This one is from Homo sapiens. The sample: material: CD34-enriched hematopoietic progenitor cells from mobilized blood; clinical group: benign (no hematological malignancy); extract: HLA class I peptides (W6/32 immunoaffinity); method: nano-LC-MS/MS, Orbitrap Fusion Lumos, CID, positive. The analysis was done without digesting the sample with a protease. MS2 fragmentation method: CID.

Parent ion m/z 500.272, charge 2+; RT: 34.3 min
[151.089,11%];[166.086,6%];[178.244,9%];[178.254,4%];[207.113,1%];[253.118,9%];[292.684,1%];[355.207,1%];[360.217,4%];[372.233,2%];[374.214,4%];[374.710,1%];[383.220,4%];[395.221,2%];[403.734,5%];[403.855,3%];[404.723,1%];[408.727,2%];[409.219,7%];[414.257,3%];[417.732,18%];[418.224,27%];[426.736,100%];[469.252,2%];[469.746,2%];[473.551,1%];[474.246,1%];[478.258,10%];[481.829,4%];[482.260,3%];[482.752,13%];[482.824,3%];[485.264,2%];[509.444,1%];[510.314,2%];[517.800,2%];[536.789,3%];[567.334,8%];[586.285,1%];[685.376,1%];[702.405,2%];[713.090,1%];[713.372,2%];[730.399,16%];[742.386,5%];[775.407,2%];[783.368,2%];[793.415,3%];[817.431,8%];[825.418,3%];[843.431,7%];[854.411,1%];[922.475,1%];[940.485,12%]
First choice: RTRIGYSF
Reliability: almost certain
Mods: none
Chemical formula: C45H70N14O12
Backbone bonds with an ion: 6 of 7
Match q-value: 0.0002
Source protein: U3 small nucleolar RNA-associated protein 6 homolog (UTP6, Q9NYH9)
Protein's organism: Homo sapiens
Residues whose order the peaks leave open: I4-G5
Peak assignments:
166.086	y(1)
253.118	y(2)
292.684	b(5)(2+)
374.214	b(6)(2+)
408.727	b(7)-H2O(2+)
409.219	b(7)-NH3(2+)
414.257	b(3)
417.732	b(7)(2+)
510.314	b(4)-NH3
567.334	b(5)-NH3
586.285	y(5)
730.399	b(6)-NH3
742.386	y(6)
817.431	b(7)-NH3
825.418	y(7)-H2O
843.431	y(7)